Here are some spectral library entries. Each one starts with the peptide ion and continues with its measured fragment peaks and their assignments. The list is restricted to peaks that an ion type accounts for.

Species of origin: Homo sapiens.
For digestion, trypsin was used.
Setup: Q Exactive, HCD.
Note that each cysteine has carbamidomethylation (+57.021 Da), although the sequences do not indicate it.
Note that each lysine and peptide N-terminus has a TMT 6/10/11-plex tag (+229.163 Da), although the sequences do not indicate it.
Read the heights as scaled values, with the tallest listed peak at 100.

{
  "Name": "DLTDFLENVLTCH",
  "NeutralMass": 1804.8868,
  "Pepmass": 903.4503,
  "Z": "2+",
  "MZ": [102.055, 110.072, 120.081, 133.043, 156.077, 186.124, 197.128, 214.118, 215.139, 226.082, 230.170, 233.165, 243.134, 244.093, 261.160, 262.085, 298.097, 316.107, 343.161, 345.197, 357.177, 399.144, 417.155, 430.286, 458.281, 512.228, 530.239, 559.328, 656.345, 674.355, 793.429, 821.423, 906.511, 934.507, 1035.554, 1063.550, 1149.597, 1177.593, 1276.660],
  "relInt": [5, 55, 19, 7, 100, 4, 1, 3, 4, 6, 8, 1, 5, 5, 1, 3, 20, 26, 1, 17, 2, 2, 12, 4, 7, 2, 5, 6, 2, 45, 3, 37, 2, 15, 1, 14, 2, 12, 3],
  "annotation": ["Imm-E", "Imm-H", "Imm-F", "Imm-C(cam)", "y(1)", "internal NV-CO", "internal LT-H2O", "internal NV", "internal LT", "internal EN-H2O", "whole tag", "internal FL-CO", "internal LE", "internal EN", "internal FL", "internal TC", "y(2)-H2O", "y(2)", "internal ENV", "b(1)", "internal LEN", "y(3)-H2O", "y(3)", "a(2)", "b(2)", "y(4)-H2O", "y(4)", "b(3)", "b(4)-H2O", "b(4)", "a(5)", "b(5)", "a(6)", "b(6)", "a(7)", "b(7)", "a(8)", "b(8)", "b(9)"]
}
How sure: 99%